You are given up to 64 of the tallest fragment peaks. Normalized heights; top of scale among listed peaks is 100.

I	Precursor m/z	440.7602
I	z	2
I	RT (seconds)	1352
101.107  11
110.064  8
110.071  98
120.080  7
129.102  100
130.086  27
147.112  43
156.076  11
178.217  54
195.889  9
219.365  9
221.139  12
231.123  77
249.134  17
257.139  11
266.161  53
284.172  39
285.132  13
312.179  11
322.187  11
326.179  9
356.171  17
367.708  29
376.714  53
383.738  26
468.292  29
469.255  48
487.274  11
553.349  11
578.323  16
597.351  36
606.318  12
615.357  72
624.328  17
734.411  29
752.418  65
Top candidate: KHFALHK (prob. 0.99)
Calculated mass: 879.5079 Da
Share of listed intensity explained: 73%
Backbone bonds with an ion: 5 of 6
Protein: Alpha-mannosidase 2 (MAN2A1, Q16706)
Organism: Homo sapiens
Annotation:
147.11	y1
284.17	y2
468.29	y4
615.36	y5
752.42	y6
376.71	y6 2+
266.16	b2
597.35	b5
734.41	b6
367.71	b6 2+
129.10	y1-H2O
130.09	y1-NH3
249.13	b2-NH3
101.11	a1
257.14	int. HF-CO
285.13	int. HF
322.19	int. ALH
356.17	int. HFA
469.26	int. HFAL
110.07	immonium H
120.08	immonium F

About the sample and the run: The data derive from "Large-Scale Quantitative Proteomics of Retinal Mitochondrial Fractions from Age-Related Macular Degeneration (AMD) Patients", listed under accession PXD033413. Sample origin: Homo sapiens. The sample: material: retinal pigment epithelium, organelle-enriched fraction; clinical group: early AMD (Minnesota Grading System stage 2). Digestion was done with trypsin. Run on Orbitrap Fusion Lumos.